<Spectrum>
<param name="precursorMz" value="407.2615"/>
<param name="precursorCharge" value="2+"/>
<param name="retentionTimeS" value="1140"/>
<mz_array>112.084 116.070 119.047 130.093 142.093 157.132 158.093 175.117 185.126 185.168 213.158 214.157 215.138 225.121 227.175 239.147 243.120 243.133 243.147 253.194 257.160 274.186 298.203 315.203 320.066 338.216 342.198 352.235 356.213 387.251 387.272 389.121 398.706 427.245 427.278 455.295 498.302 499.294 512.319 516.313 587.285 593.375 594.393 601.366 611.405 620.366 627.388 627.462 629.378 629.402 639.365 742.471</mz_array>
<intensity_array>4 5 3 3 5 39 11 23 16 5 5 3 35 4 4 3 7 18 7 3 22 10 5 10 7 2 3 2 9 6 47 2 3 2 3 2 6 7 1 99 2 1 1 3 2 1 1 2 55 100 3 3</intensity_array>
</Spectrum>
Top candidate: ALIEIVR
Conf.: 0.99
Mods: none; Formula: C37H68N10O10; Precursor mass error: -4.3 ppm; Intensity explained: 73%; Bonds covered: 6 of 6; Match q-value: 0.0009; Residues whose order the peaks leave open: none
Fragment annotation:
mz,ion
175.12,y1
274.19,y2
387.27,y3
516.31,y4
629.40,y5
315.20,y5 2+
742.47,y6
185.13,b2
158.09,y1-NH3
257.16,y2-NH3
498.30,y4-H2O
499.29,y4-NH3
157.13,a2
213.16,int(IV)
215.14,int(IE-CO)
225.12,int(IE-H2O)
227.18,int(LI)
243.13,int(IE)

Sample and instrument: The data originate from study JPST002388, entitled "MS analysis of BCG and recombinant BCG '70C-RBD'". The sample: organism: Mycobacterium bovis BCG; medium: Sauton medium; extract: SDS-PAGE gel band, in-gel trypsin digest. Enzyme used for proteolysis: trypsin. Instrument | TripleTOF 5600.